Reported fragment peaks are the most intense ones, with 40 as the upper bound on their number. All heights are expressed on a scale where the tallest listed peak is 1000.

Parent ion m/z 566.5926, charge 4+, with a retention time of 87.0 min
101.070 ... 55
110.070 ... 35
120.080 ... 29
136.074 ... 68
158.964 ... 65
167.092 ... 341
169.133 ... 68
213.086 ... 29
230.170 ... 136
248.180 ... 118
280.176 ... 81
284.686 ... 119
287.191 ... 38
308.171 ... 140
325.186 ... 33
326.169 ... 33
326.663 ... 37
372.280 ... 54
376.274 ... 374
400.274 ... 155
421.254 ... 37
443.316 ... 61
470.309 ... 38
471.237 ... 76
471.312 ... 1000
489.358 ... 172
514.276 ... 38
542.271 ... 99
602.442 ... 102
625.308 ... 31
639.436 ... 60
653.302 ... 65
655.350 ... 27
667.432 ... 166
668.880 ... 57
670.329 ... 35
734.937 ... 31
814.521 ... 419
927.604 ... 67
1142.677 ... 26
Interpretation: [+229.1629]-GLAPVQAYLH[+57.0215]IPDIIK[+229.1629], 0.90
Share of listed intensity explained: 78% | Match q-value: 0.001 | Residues the ladder does not order: P4-V5, A7-L9, P12-D13
Matched peaks: b3 471.312, y5 814.521, y1 376.274, y2 489.358, b5 667.432, b2 400.274, int. LH[+57.0215] 308.171, cleaved tag 230.170, y3 602.442, int. AYLH[+57.0215] 542.271, int. LH[+57.0215]-CO 280.176, int. YLH[+57.0215] 471.237, immonium Y 136.074, y6 927.604, a3 443.316, a5 639.436, b10(2+) 668.880, immonium Q 101.070, a2 372.280, b1 287.191, int. LH[+57.0215]I 421.254, immonium H 110.070, int. PVQ 325.186, int. IPD 326.169, y10(2+) 734.937, int. PD 213.086, b9 1142.677

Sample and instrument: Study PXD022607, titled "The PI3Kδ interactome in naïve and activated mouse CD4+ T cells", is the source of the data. The specimen is from Mus musculus. Experimental condition: material: CD4+ T cell blasts; extract: streptavidin affinity purification; mixed: p110δ-AviTag vs control pull-down, unstimulated vs TCR-stimulated. The enzyme used for digestion was trypsin. The peptide ions were fragmented by HCD; the mass spectrometer was Q Exactive Plus.